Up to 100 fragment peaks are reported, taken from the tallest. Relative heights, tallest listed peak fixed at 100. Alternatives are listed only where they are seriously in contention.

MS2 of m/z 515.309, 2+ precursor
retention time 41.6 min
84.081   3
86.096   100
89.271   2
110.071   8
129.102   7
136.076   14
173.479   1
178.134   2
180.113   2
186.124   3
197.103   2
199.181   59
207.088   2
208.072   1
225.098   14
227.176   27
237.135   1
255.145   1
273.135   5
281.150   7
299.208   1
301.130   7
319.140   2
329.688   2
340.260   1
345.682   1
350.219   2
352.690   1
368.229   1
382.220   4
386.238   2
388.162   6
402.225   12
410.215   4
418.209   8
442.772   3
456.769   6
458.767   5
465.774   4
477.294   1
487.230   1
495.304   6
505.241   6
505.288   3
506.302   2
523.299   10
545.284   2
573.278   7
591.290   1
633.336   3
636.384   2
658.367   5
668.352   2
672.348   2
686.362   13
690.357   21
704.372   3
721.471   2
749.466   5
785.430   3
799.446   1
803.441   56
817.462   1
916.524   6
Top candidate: IILGKSHYV [0.99]
Modified residues: none
Elemental formula: C49H80N12O12
Calculated mass: 1028.6019 Da
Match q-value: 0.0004
Interpreted peaks:
281.150	y2
418.209	y3
505.241	y4
633.336	y5
690.357	y6
345.682	y6 2+
803.441	y7
402.225	y7 2+
916.524	y8
458.767	y8 2+
227.176	b2
340.260	b3
749.466	b7
456.769	b8 2+
487.230	y4-H2O
672.348	y6-H2O
785.430	y7-H2O
199.181	a2
721.471	a7
506.302	precursor-H2O 2+
186.124	internal GK
197.103	internal SH-CO
207.088	internal SH-H2O
225.098	internal SH
273.135	internal HY-CO
299.208	internal LGK
301.130	internal HY
386.238	internal LGKS
388.162	internal SHY
410.215	internal GKSH
84.081	Imm-K-NH3
86.096	Imm-L/I
110.071	Imm-H
136.076	Imm-Y

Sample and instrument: The sample under study is from Homo sapiens. Sample details: run type: fraction series; strain: SK-N-MC expressing HLA-A*02:01; material: cells; health: Ewing sarcoma; treatment: interferon gamma; dose: 100 IU/mL; time: 24 h; extract: HLA class I peptides (bb7.2 immunoprecipitation); fraction: 7. These peptides were analyzed without prior protease digestion. Spectra were acquired by HCD fragmentation; the instrument was Orbitrap Fusion.